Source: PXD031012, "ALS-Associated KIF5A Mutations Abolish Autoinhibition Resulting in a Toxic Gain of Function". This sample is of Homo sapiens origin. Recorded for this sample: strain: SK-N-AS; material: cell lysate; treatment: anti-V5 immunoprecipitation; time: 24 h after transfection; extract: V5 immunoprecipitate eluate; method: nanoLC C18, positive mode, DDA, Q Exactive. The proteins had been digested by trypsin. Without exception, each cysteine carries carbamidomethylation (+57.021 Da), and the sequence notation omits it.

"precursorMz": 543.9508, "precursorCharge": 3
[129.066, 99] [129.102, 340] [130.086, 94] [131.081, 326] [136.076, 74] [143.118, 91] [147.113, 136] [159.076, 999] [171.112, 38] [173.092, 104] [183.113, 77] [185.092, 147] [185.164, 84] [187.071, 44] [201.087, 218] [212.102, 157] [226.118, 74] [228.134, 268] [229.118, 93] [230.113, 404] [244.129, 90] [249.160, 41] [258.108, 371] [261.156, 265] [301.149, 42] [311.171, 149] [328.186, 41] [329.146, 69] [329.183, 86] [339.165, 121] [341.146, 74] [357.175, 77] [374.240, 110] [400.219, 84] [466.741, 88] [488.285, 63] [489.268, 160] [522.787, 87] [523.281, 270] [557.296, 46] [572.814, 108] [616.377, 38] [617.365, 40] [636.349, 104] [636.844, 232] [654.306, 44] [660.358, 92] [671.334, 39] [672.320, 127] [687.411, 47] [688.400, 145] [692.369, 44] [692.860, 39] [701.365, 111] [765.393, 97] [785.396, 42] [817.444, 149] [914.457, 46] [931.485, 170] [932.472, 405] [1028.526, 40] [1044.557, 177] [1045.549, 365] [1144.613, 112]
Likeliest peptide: TGAEGAVLDEAKNINK
How sure: very strong
Could also be: none
Molecular formula: C68H116N20O26
Backbone bonds with an ion: 11 of 15
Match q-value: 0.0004
Residues the ladder does not order: T1-G2, G5-V7, D9-E10
Assignments: b(2) at 159.076; b(3) at 230.113; internal GAE at 258.108; y(1)-H2O at 129.102; y(2)^2 at 131.081; internal GAV at 228.134; y(2) at 261.156; y(8) at 931.485; b(3)-H2O at 212.102; internal EAK-H2O at 311.171; y(1) at 147.113; y(3) at 374.240; y(12)^2 at 636.349; y(1)-NH3 at 130.086; y(2)-NH3 at 244.129; y(9)^2 at 522.787; internal EAK at 329.183; y(7)-NH3^2 at 400.219; internal EGAV at 357.175; b(4)-H2O at 341.146; internal AEGA at 329.146; y(4) at 488.285; y(6) at 687.411; y(8)-NH3 at 914.457; internal VLD at 328.186; y(5) at 616.377